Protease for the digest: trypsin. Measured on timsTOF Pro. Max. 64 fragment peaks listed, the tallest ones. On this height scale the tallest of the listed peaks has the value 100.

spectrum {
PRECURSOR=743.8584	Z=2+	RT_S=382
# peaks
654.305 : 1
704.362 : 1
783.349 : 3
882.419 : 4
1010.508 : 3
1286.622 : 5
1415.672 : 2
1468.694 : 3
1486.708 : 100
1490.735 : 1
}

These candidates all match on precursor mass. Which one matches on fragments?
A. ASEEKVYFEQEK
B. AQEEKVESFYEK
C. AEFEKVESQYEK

C.

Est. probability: 0.99
Assignments: 654.305 = y5; 783.349 = y6; 882.419 = y7; 1010.508 = y8; 1286.622 = y10; 1415.672 = y11; 704.362 = b6; 1486.708 = p